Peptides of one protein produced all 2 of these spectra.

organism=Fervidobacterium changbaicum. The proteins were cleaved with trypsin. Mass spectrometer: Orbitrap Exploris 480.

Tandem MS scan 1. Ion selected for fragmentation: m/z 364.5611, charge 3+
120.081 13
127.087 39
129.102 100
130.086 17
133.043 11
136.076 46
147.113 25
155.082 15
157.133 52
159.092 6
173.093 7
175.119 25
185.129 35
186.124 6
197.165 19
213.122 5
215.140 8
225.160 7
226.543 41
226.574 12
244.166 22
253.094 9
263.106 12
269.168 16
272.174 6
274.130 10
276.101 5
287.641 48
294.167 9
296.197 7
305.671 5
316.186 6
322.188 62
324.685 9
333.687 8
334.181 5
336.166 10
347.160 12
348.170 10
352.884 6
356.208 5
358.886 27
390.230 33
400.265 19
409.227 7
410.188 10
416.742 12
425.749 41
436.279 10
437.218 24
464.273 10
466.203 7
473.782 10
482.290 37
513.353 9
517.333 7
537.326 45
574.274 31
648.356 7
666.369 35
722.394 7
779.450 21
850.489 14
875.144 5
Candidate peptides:
- KLALEHRPK: secure, 99%
Annotated peaks:
120.081 13 ?
127.087 39 ?
129.102 100 y1-H2O
130.086 17 y1-NH3
133.043 11 ?
136.076 46 ?
147.113 25 y1
155.082 15 ?
157.133 52 ?
159.092 6 ?
173.093 7 ?
175.119 25 ?
185.129 35 ?
186.124 6 ?
197.165 19 ?
213.122 5 ?
215.140 8 ?
225.160 7 b2-NH3
226.543 41 ?
226.574 12 ?
244.166 22 y2
253.094 9 ?
263.106 12 ?
269.168 16 y4^2
272.174 6 ?
274.130 10 ?
276.101 5 ?
287.641 48 ?
294.167 9 ?
296.197 7 b3-NH3
305.671 5 ?
316.186 6 ?
322.188 62 ?
324.685 9 y5-H2O^2
333.687 8 y5^2
334.181 5 ?
336.166 10 ?
347.160 12 ?
348.170 10 ?
352.884 6 ?
356.208 5 ?
358.886 27 parent-NH3^3
390.230 33 y6^2
400.265 19 y3
409.227 7 ?
410.188 10 ?
416.742 12 y7-H2O^2
425.749 41 y7^2
436.279 10 ?
437.218 24 ?
464.273 10 ?
466.203 7 ?
473.782 10 y8-NH3^2
482.290 37 y8^2
513.353 9 ?
517.333 7 ?
537.326 45 y4
574.274 31 ?
648.356 7 y5-H2O
666.369 35 y5
722.394 7 ?
779.450 21 y6
850.489 14 y7
875.144 5 ?

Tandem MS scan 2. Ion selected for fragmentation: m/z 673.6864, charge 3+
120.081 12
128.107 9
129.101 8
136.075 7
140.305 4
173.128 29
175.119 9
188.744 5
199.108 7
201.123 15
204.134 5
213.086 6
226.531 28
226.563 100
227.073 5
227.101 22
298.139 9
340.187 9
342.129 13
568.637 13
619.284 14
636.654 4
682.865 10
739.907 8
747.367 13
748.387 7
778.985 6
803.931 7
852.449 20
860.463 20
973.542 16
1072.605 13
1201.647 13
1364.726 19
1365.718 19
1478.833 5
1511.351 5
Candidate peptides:
- VTDPEIYEVILKEWER: secure, 99%
Annotated peaks:
120.081 12 ?
128.107 9 ?
129.101 8 ?
136.075 7 immonium Y
140.305 4 ?
173.128 29 a2
175.119 9 y1
188.744 5 ?
199.108 7 int. PE-CO
201.123 15 b2
204.134 5 ?
213.086 6 int. DP
226.531 28 ?
226.563 100 ?
227.073 5 ?
227.101 22 int. PE
298.139 9 b3-H2O
340.187 9 int. PEI
342.129 13 int. DPE
568.637 13 y13^3
619.284 14 y4
636.654 4 ?
682.865 10 y10^2
739.907 8 ?
747.367 13 y5
748.387 7 ?
778.985 6 ?
803.931 7 y12^2
852.449 20 y13^2
860.463 20 y6
973.542 16 y7
1072.605 13 y8
1201.647 13 y9
1364.726 19 y10
1365.718 19 y10 isotope
1478.833 5 ?
1511.351 5 ?

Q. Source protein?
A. Serine hydroxymethyltransferase (glyA, A0ABX5QPU7).

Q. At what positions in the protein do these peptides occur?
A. VTDPEIYEVILKEWER (7-22), KLALEHRPK (158-166).

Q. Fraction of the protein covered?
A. Of the 425 residues in the protein, the peptides cover 25, or 6%.